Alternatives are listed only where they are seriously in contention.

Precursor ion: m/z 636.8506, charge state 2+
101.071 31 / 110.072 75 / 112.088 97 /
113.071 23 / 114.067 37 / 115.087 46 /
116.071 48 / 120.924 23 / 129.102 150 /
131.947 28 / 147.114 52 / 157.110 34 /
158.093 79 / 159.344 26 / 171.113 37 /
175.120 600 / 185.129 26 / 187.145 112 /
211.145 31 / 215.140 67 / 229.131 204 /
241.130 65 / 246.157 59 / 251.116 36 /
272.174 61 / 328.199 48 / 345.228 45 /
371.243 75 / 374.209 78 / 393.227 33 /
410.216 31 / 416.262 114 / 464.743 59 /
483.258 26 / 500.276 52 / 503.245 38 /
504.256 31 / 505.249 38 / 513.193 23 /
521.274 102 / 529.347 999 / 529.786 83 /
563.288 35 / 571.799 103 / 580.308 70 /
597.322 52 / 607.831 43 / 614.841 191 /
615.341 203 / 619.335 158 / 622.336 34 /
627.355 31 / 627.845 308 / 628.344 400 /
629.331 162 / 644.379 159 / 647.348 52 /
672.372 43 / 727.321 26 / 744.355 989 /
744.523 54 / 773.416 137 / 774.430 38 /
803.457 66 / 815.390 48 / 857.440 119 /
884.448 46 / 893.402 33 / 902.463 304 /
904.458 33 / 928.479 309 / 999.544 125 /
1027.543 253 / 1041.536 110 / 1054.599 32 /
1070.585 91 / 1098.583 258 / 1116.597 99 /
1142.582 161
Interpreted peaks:
- 175.120: y1 +R
- 246.157: y2 +A
- 345.228: y3 +V
- 416.262: y4 +A
- 529.347: y5 +I
- 644.379: y6 +D
- 773.416: y7 +E
- 902.463: y8 +E
- 529.786: y9++ +R
- 580.308: y10++ +T
- 215.140: b2 +IT
- 371.243: b3 +R
- 629.331: b5 +EE
- 744.355: b6 +D
- 857.440: b7 +I
- 928.479: b8 +A
- 464.743: b8++
- 1027.543: b9 +V
- 1098.583: b10 +A
- 157.110: y1-H2O
- 158.093: y1-NH3
- 229.131: y2-NH3
- 328.199: y3-NH3
- 627.355: y6-NH3
- 884.448: y8-H2O
- 1041.536: y9-NH3
- 521.274: y9-NH3++
- 1142.582: y10-NH3
- 571.799: y10-NH3++
- 483.258: b4-NH3
- 727.321: b6-NH3
- 187.145: a2
- 1070.585: a10
- 627.845: precursor-H2O++
- 628.344: precursor-NH3++
- 171.113: int(AV)
- 185.129: int(IA)
- 112.088: immonium R-NH3
Suggested sequence: ITREEDIAVAR - 0.99
Share of listed intensity explained: 74%
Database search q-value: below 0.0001
Protein: Serine/threonine-protein kinase RsbT (SAMN02745219_01311, A0A1M6EWN8)
Neutral mass: 1271.687 Da

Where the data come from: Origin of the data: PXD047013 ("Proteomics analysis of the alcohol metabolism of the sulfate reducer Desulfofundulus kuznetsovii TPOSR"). Derived from Desulfofundulus sp. TPOSR. The sample: strain: TPOSR (DSM 110707); genome: GCF_011393055.1; material: cells; treatment: lactate (20 mM) as electron donor; time: mid-exponential phase. Cleavage enzyme: trypsin. These are HCD spectra acquired on Orbitrap Exploris 480.